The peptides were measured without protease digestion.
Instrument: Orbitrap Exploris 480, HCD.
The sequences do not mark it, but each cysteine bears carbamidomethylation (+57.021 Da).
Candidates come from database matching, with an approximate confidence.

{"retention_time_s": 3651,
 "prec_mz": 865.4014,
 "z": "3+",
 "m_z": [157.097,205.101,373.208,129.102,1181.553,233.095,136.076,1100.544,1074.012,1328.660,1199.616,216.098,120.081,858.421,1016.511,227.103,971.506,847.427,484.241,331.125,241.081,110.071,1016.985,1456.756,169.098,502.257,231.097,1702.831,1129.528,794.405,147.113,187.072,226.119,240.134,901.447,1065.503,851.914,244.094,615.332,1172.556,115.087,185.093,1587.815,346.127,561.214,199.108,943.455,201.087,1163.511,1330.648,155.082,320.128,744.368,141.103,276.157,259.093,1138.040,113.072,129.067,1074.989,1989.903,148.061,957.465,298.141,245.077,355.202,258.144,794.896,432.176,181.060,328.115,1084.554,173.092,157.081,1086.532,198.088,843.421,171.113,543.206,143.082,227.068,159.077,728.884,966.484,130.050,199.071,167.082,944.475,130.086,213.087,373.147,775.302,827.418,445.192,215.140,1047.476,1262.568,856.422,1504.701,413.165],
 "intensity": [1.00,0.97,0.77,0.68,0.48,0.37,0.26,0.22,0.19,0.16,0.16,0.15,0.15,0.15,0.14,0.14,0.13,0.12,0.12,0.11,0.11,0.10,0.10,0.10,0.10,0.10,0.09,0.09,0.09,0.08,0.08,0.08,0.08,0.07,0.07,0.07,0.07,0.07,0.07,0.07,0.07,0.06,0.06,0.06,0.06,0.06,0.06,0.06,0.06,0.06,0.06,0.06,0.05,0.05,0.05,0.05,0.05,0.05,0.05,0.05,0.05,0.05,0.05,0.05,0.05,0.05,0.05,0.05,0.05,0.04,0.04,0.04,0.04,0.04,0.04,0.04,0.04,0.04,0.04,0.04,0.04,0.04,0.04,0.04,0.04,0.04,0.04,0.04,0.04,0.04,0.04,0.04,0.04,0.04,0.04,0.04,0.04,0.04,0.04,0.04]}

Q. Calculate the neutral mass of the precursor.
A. 2593.182 Da, calculated as (m/z − 1.00728) × 3.

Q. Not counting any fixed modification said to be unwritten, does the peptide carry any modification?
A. None to report.

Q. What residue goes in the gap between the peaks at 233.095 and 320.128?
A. The spacing of 87.033 matches serine (S), whose residue mass is 87.032.

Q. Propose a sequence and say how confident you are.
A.
#1 TMSQDTEVDMKEVELNELEPEK [confident]

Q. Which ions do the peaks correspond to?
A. y1 147.113 | y2 276.157 | y3 373.208 | y4 502.257 | y5 615.332 | y6 744.368 | y7 858.421 | y8 971.506 | y9 1100.544 | y10 1199.616 | y11 1328.660 | y12 1456.756 | y12^2 728.884 | y13 1587.815 | y13^2 794.405 | y14 1702.831 | y14^2 851.914 | y15^2 901.447 | y18^2 1074.012 | y19^2 1138.040 | y20^2 1181.553 | b2 233.095 | b3 320.128 | y1-18 129.102 | y1-17 130.086 | y2-18 258.144 | y3-18 355.202 | y4-18 484.241 | y16-17^2 957.465 | y18-17^2 1065.503 | y19-17^2 1129.528 | y20-18^2 1172.556 | b7-18 775.302 | a2 205.101 | internal SQ-18 198.088 | internal EP-28 199.108 | internal TE-18 213.087 | internal SQ 216.098 | internal EP 227.103 | internal TE 231.097 | internal QD 244.094 | internal DTE-18 328.115 | internal SQD 331.125 | internal DTE 346.127 | internal SQDT 432.176 | internal DTEV 445.192

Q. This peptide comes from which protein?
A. Amino acid transporter heavy chain SLC3A2 (SLC3A2, P08195), residues 101 to 122.

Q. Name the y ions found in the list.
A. y1, y2, y3, y4, y5, y6, y7, y8, y9, y10, y11, y12, y13, y14, y15, y18, y19 and y20.